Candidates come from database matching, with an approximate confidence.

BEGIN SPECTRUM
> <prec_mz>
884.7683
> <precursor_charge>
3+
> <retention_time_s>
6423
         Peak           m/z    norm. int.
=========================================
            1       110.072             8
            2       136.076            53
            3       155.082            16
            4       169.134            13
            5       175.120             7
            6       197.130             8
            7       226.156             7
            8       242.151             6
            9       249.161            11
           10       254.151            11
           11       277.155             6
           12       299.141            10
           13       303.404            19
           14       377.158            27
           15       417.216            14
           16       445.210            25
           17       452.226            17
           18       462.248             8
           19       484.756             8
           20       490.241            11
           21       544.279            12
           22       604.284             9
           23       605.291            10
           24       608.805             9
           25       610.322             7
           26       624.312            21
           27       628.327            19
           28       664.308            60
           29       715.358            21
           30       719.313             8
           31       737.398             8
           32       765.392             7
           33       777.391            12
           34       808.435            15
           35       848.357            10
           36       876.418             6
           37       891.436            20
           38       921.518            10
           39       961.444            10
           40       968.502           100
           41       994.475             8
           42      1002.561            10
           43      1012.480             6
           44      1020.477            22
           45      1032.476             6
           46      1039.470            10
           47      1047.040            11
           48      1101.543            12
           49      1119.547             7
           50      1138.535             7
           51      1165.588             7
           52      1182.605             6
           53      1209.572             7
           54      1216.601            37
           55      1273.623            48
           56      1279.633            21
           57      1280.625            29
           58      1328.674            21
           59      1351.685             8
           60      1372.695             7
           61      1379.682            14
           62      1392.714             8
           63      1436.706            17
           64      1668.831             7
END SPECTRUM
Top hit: YIYDRC[+57.0215]PAVAAVGPVENLPDYNR (very high, 99%)
Modified residues: carbamidomethylation on C6; Formula: C118H178N32O36S; Theoretical neutral mass: 2651.2802 Da; Error: +1.1 ppm; Bond coverage: 14 of 22; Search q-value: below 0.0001; Source protein: Mitochondrial-processing peptidase subunit beta (UQCR-C1, Q9VFF0); Species: Drosophila melanogaster; Residues whose order the peaks leave open: Y1-I2, Y3-A8, P19-D20, Y21-N22
Peak identities: 136.076 = imm Y, 155.082 = int. GP, 169.134 = int. PV-CO, 175.120 = y1, 197.130 = int. PV, 242.151 = int. AVA, 249.161 = a2, 254.151 = int. VGP, 277.155 = b2, 452.226 = y3, 605.291 = b10++, 608.805 = y10++, 664.308 = y5, 777.391 = y6, 891.436 = y7, 1020.477 = y8, 1039.470 = b8, 1101.543 = y9-H2O, 1119.547 = y9, 1138.535 = b9, 1209.572 = b10, 1216.601 = y10, 1273.623 = y11, 1280.625 = b11, 1351.685 = a12, 1372.695 = y12, 1379.682 = b12, 1436.706 = b13

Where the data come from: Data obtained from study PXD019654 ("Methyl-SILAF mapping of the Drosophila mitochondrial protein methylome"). Derived from Drosophila melanogaster. The peptides come from proteins digested with trypsin. Precursors were fragmented using HCD.